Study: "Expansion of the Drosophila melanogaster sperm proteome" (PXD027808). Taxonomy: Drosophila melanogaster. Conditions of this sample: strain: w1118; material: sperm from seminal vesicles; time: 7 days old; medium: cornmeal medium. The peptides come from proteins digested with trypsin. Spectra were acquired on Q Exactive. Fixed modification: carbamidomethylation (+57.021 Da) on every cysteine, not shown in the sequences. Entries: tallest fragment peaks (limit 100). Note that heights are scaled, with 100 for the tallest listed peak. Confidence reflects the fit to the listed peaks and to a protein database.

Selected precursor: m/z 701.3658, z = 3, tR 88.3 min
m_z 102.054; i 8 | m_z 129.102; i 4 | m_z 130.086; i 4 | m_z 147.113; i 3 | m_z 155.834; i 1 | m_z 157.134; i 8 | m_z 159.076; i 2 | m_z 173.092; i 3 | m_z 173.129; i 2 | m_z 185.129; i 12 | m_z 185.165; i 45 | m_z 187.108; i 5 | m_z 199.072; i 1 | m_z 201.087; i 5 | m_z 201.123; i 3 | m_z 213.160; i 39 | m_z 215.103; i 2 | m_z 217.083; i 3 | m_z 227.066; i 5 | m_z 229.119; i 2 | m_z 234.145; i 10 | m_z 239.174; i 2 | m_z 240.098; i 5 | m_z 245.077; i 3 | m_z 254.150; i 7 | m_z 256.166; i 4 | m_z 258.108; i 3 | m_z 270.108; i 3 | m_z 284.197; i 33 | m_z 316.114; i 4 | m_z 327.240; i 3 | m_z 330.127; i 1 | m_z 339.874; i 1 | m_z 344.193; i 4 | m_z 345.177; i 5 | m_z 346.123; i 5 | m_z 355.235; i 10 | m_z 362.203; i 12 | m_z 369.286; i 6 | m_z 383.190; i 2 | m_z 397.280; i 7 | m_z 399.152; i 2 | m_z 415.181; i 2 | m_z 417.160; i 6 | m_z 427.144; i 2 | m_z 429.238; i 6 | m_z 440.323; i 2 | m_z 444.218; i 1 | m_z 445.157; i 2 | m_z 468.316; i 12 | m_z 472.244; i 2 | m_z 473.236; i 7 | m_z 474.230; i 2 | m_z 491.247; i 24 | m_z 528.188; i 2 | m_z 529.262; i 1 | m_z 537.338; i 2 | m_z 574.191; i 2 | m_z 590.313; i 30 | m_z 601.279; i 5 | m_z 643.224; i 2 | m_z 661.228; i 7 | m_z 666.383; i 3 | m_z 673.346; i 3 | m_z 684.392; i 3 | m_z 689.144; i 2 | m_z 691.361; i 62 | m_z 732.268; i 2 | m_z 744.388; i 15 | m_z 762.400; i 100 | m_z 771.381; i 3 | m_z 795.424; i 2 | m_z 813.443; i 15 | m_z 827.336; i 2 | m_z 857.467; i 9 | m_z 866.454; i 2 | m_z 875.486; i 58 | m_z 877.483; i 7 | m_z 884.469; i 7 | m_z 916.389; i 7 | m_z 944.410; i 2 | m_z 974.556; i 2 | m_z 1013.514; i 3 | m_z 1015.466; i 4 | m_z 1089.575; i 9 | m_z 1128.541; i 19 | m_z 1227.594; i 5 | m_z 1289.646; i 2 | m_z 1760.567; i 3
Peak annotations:
y7 762.40
y6 691.36
y8 875.49
a2 185.17
b2 213.16
b3 284.20
y5 590.31
y4 491.25
b11 1128.54
b8 813.44
y7-18 744.39
b5 468.32
internal-IA 185.13
y3 362.20
y2 234.15
y10 1089.58
y8-18 857.47
imm(E) 102.05
internal-IA-28 157.13
y4-18 473.24
b9 884.47
b4 397.28
a4 369.29
y8-18^2 429.24
internal-ASEE 417.16
y3-17 345.18
internal-DV-28 187.11
internal-SEE 346.12
internal-ED-18 227.07
b12 1227.59
internal-EA 201.09
internal-EQ-18 240.10
y3-18 344.19
y1-17 130.09
internal-ALA 256.17
y1-18 129.10
internal-AED 316.11
internal-EQ 258.11
y6-18 673.35
b10 1013.51
b7-18 666.38
b7 684.39
internal-SE 217.08
internal-ED 245.08
internal-TV 201.12
y3-17^2 173.09
y1 147.11
y12 1289.65
y9 974.56
b9-18 866.45
a5 440.32
b8-18 795.42
internal-VE 229.12
internal-DV 215.10
b6-18 537.34
internal-EAED 445.16
internal-AS 159.08
internal-AEDV 415.18
internal-TV-28 173.13
internal-SE-18 199.07
internal-EEA 330.13
Candidate peptides:
1) VIALASEEAEDVLATVEQSK	firm
Modified residues: none | Monoisotopic mass: 2101.0790 Da | From protein: Male fertility factor kl3 (kl-3, A8Y5B7) | Location: 3193-3212 | Protein's organism: Drosophila melanogaster | Measured neutral mass: 2101.076 Da